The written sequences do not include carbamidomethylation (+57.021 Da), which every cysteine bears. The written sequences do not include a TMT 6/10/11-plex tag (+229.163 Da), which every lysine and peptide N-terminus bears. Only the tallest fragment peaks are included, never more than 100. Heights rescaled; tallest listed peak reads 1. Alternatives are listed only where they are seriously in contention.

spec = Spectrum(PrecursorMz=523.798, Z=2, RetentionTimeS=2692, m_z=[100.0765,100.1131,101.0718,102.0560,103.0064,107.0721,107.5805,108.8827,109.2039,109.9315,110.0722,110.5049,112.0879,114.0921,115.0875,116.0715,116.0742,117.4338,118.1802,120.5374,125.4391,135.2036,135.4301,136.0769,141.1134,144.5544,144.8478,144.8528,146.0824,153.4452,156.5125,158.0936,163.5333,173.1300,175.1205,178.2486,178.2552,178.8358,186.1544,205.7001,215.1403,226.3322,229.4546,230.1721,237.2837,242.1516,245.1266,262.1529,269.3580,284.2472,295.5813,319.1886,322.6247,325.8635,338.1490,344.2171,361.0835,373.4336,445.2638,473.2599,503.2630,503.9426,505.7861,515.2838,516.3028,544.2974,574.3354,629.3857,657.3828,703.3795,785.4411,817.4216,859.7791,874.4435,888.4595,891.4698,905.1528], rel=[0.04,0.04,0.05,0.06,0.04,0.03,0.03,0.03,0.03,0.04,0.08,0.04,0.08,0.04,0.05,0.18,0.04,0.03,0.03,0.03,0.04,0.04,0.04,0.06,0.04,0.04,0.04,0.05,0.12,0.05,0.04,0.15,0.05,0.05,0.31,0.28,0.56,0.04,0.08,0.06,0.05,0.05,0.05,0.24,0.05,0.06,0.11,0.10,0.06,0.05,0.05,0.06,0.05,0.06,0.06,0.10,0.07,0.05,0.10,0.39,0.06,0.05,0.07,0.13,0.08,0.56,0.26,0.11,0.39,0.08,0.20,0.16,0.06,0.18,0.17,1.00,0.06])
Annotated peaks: 101.0718: imm(Q), 102.0560: imm(E), 112.0879: imm(R-NH3), 158.0936: y1-NH3, 175.1205: y1, 230.1721: whole tag, 245.1266: y2-NH3, 262.1529: y2, 344.2171: b1, 445.2638: a2, 473.2599: b2, 515.2838: p-NH3(2+), 516.3028: a3, 544.2974: b3, 574.3354: y5, 629.3857: a4, 657.3828: b4, 703.3795: y6, 785.4411: b5
Leading candidate: NEALQSR
Confidence: 95%
Calculated monoisotopic mass: 1045.5719 Da | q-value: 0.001 | From protein: Putative serine protein kinase, PrkA (Dhaf_3006, B8FYV6) | Residues: 308-314 | Protein's organism: Desulfitobacterium hafniense

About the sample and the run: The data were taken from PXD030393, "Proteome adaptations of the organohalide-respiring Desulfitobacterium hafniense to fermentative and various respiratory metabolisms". The analysed material came from Desulfitobacterium hafniense DCB-2. Sample conditions: strain: DCB-2; material: cells; extract: OFF-Gel peptide fraction; fraction: 08. Digestion of the proteins employed trypsin. Fragmentation by HCD; spectra measured on Orbitrap Fusion Lumos.